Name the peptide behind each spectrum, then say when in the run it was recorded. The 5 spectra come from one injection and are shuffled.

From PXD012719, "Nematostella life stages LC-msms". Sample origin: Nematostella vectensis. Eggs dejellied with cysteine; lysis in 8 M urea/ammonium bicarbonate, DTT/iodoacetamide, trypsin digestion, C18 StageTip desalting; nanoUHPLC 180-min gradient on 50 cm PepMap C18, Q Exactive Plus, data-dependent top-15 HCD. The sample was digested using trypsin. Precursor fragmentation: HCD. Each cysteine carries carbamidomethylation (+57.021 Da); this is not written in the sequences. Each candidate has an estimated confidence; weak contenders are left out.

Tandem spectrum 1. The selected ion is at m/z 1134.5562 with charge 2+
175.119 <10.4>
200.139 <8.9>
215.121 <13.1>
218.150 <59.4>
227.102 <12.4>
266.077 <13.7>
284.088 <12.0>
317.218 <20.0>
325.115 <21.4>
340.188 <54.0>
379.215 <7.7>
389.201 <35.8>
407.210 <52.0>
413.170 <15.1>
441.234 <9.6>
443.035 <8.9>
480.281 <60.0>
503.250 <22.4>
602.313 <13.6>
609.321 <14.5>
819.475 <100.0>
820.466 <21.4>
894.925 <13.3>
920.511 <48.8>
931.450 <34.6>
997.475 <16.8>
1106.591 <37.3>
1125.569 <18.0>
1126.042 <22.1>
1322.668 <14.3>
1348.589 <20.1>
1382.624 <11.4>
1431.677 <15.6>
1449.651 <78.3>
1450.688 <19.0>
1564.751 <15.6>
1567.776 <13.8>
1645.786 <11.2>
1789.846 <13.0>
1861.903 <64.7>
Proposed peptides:
  KFMPEADQSQWTPLEYVAK, probability 0.99
Identified fragments:
175.119 <10.4> none
200.139 <8.9> y2-H2O
215.121 <13.1> none
218.150 <59.4> y2
227.102 <12.4> internal-PE
266.077 <13.7> none
284.088 <12.0> none
317.218 <20.0> y3
325.115 <21.4> none
340.188 <54.0> internal-PLE
379.215 <7.7> a3
389.201 <35.8> b3-H2O
407.210 <52.0> b3
413.170 <15.1> internal-PEAD
441.234 <9.6> internal-TPLE
443.035 <8.9> none
480.281 <60.0> y4
503.250 <22.4> internal-PLEY
602.313 <13.6> none
609.321 <14.5> y5
819.475 <100.0> y7
820.466 <21.4> none
894.925 <13.3> b15++
920.511 <48.8> y8
931.450 <34.6> y16++
997.475 <16.8> none
1106.591 <37.3> y9
1125.569 <18.0> p-H2O++
1126.042 <22.1> p-NH3++
1322.668 <14.3> none
1348.589 <20.1> b11
1382.624 <11.4> none
1431.677 <15.6> none
1449.651 <78.3> b12
1450.688 <19.0> none
1564.751 <15.6> y13
1567.776 <13.8> none
1645.786 <11.2> none
1789.846 <13.0> none
1861.903 <64.7> y16
Elution time: 100.5 minutes

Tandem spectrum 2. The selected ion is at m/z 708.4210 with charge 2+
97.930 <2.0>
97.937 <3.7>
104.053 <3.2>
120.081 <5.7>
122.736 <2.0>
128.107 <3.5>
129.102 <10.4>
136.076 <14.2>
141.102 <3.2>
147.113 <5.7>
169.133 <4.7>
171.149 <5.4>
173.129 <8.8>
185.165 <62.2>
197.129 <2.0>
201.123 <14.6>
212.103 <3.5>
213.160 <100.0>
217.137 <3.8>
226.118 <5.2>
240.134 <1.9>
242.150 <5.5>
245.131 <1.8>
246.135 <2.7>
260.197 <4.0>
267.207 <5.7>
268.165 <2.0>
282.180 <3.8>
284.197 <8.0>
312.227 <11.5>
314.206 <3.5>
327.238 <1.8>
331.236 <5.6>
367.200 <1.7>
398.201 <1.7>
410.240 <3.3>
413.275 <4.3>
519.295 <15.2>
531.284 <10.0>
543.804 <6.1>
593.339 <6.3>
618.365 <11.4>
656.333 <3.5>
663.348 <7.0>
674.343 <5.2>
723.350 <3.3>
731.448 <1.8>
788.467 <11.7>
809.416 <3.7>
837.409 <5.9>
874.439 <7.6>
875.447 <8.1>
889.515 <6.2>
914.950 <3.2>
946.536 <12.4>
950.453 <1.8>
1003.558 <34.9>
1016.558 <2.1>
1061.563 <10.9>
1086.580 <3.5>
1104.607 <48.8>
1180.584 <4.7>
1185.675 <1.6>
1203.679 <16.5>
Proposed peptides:
  VLVTGGTGLVGMALK, probability 0.99
Identified fragments:
97.930 <2.0> none
97.937 <3.7> none
104.053 <3.2> immonium M
120.081 <5.7> none
122.736 <2.0> none
128.107 <3.5> none
129.102 <10.4> y1-H2O
136.076 <14.2> none
141.102 <3.2> none
147.113 <5.7> y1
169.133 <4.7> none
171.149 <5.4> none
173.129 <8.8> internal-VT-CO
185.165 <62.2> a2
197.129 <2.0> none
201.123 <14.6> internal-VT
212.103 <3.5> none
213.160 <100.0> b2
217.137 <3.8> none
226.118 <5.2> none
240.134 <1.9> none
242.150 <5.5> none
245.131 <1.8> none
246.135 <2.7> none
260.197 <4.0> y2
267.207 <5.7> none
268.165 <2.0> none
282.180 <3.8> none
284.197 <8.0> none
312.227 <11.5> b3
314.206 <3.5> y3-NH3
327.238 <1.8> none
331.236 <5.6> y3
367.200 <1.7> none
398.201 <1.7> none
410.240 <3.3> none
413.275 <4.3> b4
519.295 <15.2> y5
531.284 <10.0> none
543.804 <6.1> y12-H2O++
593.339 <6.3> y13-H2O++
618.365 <11.4> y6
656.333 <3.5> none
663.348 <7.0> none
674.343 <5.2> none
723.350 <3.3> none
731.448 <1.8> y7
788.467 <11.7> y8
809.416 <3.7> none
837.409 <5.9> none
874.439 <7.6> none
875.447 <8.1> none
889.515 <6.2> y9
914.950 <3.2> none
946.536 <12.4> y10
950.453 <1.8> none
1003.558 <34.9> y11
1016.558 <2.1> none
1061.563 <10.9> none
1086.580 <3.5> none
1104.607 <48.8> y12
1180.584 <4.7> none
1185.675 <1.6> y13-H2O
1203.679 <16.5> y13
Elution time: 98.8 minutes

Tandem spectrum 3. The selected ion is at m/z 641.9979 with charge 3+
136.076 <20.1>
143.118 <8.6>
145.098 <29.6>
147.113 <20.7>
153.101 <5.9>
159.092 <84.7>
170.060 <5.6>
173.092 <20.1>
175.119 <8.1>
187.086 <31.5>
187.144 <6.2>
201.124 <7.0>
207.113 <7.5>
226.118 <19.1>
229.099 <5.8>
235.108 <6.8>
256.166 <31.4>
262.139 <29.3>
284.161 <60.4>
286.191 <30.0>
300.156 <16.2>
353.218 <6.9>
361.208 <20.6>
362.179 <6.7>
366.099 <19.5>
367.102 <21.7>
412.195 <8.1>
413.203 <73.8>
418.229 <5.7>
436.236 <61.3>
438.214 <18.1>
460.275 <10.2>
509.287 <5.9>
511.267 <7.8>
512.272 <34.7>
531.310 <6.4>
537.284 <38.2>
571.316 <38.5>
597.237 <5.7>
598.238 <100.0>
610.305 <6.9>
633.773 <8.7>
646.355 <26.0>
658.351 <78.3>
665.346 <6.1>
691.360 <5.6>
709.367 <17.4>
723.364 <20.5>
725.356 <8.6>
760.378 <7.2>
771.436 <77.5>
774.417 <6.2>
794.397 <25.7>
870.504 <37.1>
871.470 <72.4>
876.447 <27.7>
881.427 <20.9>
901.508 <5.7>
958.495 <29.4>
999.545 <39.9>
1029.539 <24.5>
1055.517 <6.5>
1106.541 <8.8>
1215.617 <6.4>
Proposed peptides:
  ATPPGWVWASPQWVVDK, probability 0.99
Identified fragments:
136.076 <20.1> none
143.118 <8.6> none
145.098 <29.6> a2
147.113 <20.7> y1
153.101 <5.9> none
159.092 <84.7> immonium W
170.060 <5.6> none
173.092 <20.1> b2
175.119 <8.1> none
187.086 <31.5> none
187.144 <6.2> none
201.124 <7.0> none
207.113 <7.5> none
226.118 <19.1> none
229.099 <5.8> none
235.108 <6.8> none
256.166 <31.4> none
262.139 <29.3> y2
284.161 <60.4> none
286.191 <30.0> none
300.156 <16.2> none
353.218 <6.9> none
361.208 <20.6> y3
362.179 <6.7> none
366.099 <19.5> none
367.102 <21.7> none
412.195 <8.1> internal-PQW
413.203 <73.8> none
418.229 <5.7> none
436.236 <61.3> y7++
438.214 <18.1> internal-PPGW
460.275 <10.2> y4
509.287 <5.9> none
511.267 <7.8> internal-PQWV
512.272 <34.7> none
531.310 <6.4> none
537.284 <38.2> internal-PPGWV
571.316 <38.5> none
597.237 <5.7> none
598.238 <100.0> none
610.305 <6.9> b6
633.773 <8.7> none
646.355 <26.0> y5
658.351 <78.3> none
665.346 <6.1> none
691.360 <5.6> b7-H2O
709.367 <17.4> b7
723.364 <20.5> internal-PPGWVW
725.356 <8.6> internal-PQWVVD
760.378 <7.2> none
771.436 <77.5> none
774.417 <6.2> y6
794.397 <25.7> none
870.504 <37.1> none
871.470 <72.4> y7
876.447 <27.7> y15++
881.427 <20.9> none
901.508 <5.7> none
958.495 <29.4> y8
999.545 <39.9> none
1029.539 <24.5> y9
1055.517 <6.5> none
1106.541 <8.8> none
1215.617 <6.4> y10
Elution time: 121.6 minutes

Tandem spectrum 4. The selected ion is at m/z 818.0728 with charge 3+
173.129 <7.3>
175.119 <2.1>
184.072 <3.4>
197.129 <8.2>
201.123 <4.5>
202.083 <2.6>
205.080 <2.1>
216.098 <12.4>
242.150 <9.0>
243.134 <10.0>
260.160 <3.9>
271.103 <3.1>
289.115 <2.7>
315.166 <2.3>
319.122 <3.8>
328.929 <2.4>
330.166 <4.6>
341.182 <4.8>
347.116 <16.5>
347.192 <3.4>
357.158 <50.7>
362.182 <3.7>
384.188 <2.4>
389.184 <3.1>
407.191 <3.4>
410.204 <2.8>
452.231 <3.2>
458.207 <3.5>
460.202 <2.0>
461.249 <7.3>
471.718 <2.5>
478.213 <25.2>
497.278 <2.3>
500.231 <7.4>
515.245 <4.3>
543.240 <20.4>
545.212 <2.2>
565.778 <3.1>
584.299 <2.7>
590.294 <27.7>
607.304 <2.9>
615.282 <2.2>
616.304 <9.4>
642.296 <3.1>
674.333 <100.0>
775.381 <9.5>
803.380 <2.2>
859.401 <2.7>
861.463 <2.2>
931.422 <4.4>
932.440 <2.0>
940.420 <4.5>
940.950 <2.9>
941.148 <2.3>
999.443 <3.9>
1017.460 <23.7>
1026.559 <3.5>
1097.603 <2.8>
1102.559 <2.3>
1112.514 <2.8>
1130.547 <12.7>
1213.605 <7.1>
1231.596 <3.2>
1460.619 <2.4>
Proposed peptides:
  (-17.03)-QLHVEPDGTGLTCSLSNSILSQL, probability 0.99
Identified fragments:
173.129 <7.3> none
175.119 <2.1> none
184.072 <3.4> none
197.129 <8.2> a2
201.123 <4.5> none
202.083 <2.6> none
205.080 <2.1> none
216.098 <12.4> internal-GTG
242.150 <9.0> y2-H2O
243.134 <10.0> y2-NH3
260.160 <3.9> y2
271.103 <3.1> internal-SNS-H2O
289.115 <2.7> internal-SNS
315.166 <2.3> internal-LSN
319.122 <3.8> none
328.929 <2.4> none
330.166 <4.6> y3-NH3
341.182 <4.8> none
347.116 <16.5> none
347.192 <3.4> y3
357.158 <50.7> none
362.182 <3.7> b3
384.188 <2.4> none
389.184 <3.1> none
407.191 <3.4> none
410.204 <2.8> none
452.231 <3.2> none
458.207 <3.5> none
460.202 <2.0> none
461.249 <7.3> b4
471.718 <2.5> b9-H2O++
478.213 <25.2> none
497.278 <2.3> none
500.231 <7.4> b10-H2O++
515.245 <4.3> none
543.240 <20.4> none
545.212 <2.2> none
565.778 <3.1> b11++
584.299 <2.7> none
590.294 <27.7> b5
607.304 <2.9> b12-H2O++
615.282 <2.2> none
616.304 <9.4> b12++
642.296 <3.1> none
674.333 <100.0> none
775.381 <9.5> none
803.380 <2.2> none
859.401 <2.7> b8
861.463 <2.2> y8
931.422 <4.4> b18-H2O++
932.440 <2.0> none
940.420 <4.5> b18++
940.950 <2.9> none
941.148 <2.3> none
999.443 <3.9> b10-H2O
1017.460 <23.7> b10
1026.559 <3.5> none
1097.603 <2.8> none
1102.559 <2.3> a11
1112.514 <2.8> none
1130.547 <12.7> b11
1213.605 <7.1> none
1231.596 <3.2> b12
1460.619 <2.4> none
Elution time: 154.7 minutes

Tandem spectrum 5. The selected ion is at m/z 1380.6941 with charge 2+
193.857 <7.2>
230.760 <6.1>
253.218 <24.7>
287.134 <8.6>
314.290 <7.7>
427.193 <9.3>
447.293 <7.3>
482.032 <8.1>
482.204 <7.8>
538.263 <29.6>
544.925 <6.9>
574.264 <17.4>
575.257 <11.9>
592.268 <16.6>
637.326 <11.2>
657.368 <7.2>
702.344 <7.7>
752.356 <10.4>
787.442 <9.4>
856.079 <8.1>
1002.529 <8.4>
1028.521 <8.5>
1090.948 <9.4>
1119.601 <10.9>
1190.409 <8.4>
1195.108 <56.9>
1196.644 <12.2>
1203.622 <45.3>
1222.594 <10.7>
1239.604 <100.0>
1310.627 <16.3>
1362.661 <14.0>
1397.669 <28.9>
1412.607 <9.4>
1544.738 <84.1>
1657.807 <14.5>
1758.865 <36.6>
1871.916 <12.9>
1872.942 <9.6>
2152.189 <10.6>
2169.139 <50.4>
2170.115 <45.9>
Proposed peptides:
  SQATGFPSLITIFSAPNYLDVYNNK, probability 0.99
Identified fragments:
193.857 <7.2> none
230.760 <6.1> none
253.218 <24.7> none
287.134 <8.6> b3
314.290 <7.7> none
427.193 <9.3> b5-H2O
447.293 <7.3> none
482.032 <8.1> none
482.204 <7.8> none
538.263 <29.6> y4
544.925 <6.9> none
574.264 <17.4> b6-H2O
575.257 <11.9> b6-NH3
592.268 <16.6> b6
637.326 <11.2> y5
657.368 <7.2> none
702.344 <7.7> internal-PNYLDV
752.356 <10.4> y6
787.442 <9.4> none
856.079 <8.1> none
1002.529 <8.4> b10
1028.521 <8.5> y8
1090.948 <9.4> none
1119.601 <10.9> none
1190.409 <8.4> none
1195.108 <56.9> none
1196.644 <12.2> none
1203.622 <45.3> none
1222.594 <10.7> y10-NH3
1239.604 <100.0> y10
1310.627 <16.3> y11
1362.661 <14.0> none
1397.669 <28.9> y12
1412.607 <9.4> none
1544.738 <84.1> y13
1657.807 <14.5> y14
1758.865 <36.6> y15
1871.916 <12.9> none
1872.942 <9.6> none
2152.189 <10.6> none
2169.139 <50.4> y19
2170.115 <45.9> none
Elution time: 151.8 minutes